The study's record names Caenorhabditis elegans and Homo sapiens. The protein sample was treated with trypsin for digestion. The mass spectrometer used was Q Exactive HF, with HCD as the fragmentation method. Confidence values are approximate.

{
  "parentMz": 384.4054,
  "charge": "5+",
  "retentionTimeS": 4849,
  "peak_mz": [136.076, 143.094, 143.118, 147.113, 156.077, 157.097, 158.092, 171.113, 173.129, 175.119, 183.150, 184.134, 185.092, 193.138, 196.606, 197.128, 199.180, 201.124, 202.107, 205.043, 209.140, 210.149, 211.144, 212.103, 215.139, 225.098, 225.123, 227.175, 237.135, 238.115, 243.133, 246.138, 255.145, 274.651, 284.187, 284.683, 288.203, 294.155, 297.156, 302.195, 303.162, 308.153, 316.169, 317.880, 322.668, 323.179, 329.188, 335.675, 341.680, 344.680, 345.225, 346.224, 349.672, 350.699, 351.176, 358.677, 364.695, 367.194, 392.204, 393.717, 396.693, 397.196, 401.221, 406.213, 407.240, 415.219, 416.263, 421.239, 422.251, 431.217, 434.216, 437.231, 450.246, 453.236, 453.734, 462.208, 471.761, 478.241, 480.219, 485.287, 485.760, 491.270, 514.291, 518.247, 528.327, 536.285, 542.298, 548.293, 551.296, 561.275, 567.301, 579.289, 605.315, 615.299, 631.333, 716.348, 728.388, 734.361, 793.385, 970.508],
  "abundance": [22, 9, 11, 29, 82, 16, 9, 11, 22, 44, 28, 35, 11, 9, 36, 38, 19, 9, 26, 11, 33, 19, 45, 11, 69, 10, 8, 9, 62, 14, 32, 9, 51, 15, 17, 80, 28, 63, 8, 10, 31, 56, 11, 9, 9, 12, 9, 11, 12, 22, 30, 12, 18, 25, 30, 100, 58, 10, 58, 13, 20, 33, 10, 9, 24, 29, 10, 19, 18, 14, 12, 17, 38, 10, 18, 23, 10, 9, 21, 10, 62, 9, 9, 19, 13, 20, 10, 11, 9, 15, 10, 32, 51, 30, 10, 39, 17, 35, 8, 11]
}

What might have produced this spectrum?
- TPSHGVHLIEIEGGVHVH (99%)

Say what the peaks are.
156.077 → y1 +H
255.145 → y2 +V
392.204 → y3 +H
196.606 → y3++
491.270 → y4 +V
246.138 → y4++
548.293 → y5 +G
274.651 → y5++
605.315 → y6 +G
303.162 → y6++
734.361 → y7 +E
212.103 → b4++
480.219 → b5 +G
579.289 → b6 +V
716.348 → b7 +H
358.677 → b7++
415.219 → b8++ +L
471.761 → b9++ +I
536.285 → b10++ +E
237.135 → y2-H2O
462.208 → b5-H2O
561.275 → b6-H2O
349.672 → b7-H2O++
406.213 → b8-H2O++
171.113 → a2
551.296 → a6
294.155 → int HGV
351.176 → int GGVH
407.240 → int GVHL
431.217 → int HGVH
478.241 → int PSHGV
615.299 → int PSHGVH

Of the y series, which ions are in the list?
y1, y2, y3, y4, y5, y6 and y7.

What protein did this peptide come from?
Galectin (lec-6, Q9N384, Caenorhabditis elegans), residues 123 to 140; it is shared, with other genes numbering 1.

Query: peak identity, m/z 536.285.
The peak at m/z 536.285 belongs to b10++, i.e. the first 10 residues (TPSHGVHLIE), charge 2+.

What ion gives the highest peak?
The signal at m/z 358.677 corresponds to b7++, namely the first 7 residues (TPSHGVH), charge 2+.